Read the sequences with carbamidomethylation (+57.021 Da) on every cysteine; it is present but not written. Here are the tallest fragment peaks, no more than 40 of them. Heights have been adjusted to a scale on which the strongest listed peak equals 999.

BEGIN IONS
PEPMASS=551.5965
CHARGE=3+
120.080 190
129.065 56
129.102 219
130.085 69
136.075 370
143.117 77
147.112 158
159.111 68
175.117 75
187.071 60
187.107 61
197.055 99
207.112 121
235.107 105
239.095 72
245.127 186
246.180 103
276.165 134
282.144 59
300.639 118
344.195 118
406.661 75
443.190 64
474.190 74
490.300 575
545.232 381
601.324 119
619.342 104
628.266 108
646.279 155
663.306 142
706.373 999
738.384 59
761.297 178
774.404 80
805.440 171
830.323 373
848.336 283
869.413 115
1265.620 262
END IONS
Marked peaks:
y1+ +K: 147.11
y2+ +V: 246.18
y4+ +PF: 490.30
y5+ +E: 619.34
y6+ +S: 706.37
y7+ +V: 805.44
b4+: 474.19
b5+ +A: 545.23
b6+ +T: 646.28
b7+ +N(deam): 761.30
b8+ +S: 848.34
y1-H2O+: 129.10
y1-NH3+: 130.09
y5-H2O+: 601.32
b6-H2O+: 628.27
b8-H2O+: 830.32
internal-SV-CO: 159.11
internal-SV: 187.11
internal-PF: 245.13
internal-PFV: 344.20
immonium F: 120.08
Candidate sequences:
1. DRDSATN(deam)SVSEPFVK [99%]
Modifications: deamidation on N7
Calculated mass: 1651.7689 Da
Explained intensity: 69%
Protein match: Uncharacterized protein (SAMN05444388_10424, A0A1M5M2F8)
Taxon: Flavobacterium johnsoniae

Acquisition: This one is from Flavobacterium johnsoniae. The sample: strain: CJ1827 (streptomycin-resistant derivative of ATCC 17061); material: cell lysate; medium: Casitone Yeast Extract (CYE); extract: anti-GFP co-immunoprecipitation after DSSO cross-linking. Proteolytic enzyme: trypsin. Spectrometer: Q Exactive Plus. Fragments with a clear isotope pattern were recalculated as singly charged ions.